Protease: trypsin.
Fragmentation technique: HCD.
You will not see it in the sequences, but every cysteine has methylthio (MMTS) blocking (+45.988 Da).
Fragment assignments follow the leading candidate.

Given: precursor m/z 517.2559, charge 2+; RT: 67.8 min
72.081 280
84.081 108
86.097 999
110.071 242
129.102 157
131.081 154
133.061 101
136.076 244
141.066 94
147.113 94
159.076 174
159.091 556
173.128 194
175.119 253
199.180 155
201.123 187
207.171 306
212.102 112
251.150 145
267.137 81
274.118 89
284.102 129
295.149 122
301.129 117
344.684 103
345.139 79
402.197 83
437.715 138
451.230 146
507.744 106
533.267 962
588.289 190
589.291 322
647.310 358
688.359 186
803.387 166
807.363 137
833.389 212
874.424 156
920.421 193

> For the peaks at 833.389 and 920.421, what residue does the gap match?
Between the peaks lies a gap of 87.032, matching serine (S), for which the residue mass is 87.032.

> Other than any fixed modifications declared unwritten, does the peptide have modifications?
No, nothing to report.

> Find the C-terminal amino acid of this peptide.
It is arginine (R).

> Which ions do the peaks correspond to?
ion	m/z
immonium L/I	86.097
immonium W	159.091
a2	173.128
y1	175.119
b2	201.123
internal-NP	212.102
y5(2+)	267.137
internal-SW	274.118
internal-WN	301.129
y5	533.267
y6	647.310
y7	833.389
y8	920.421

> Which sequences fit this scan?
1. ISWNPSSSR (near certain)

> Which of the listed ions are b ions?
b2.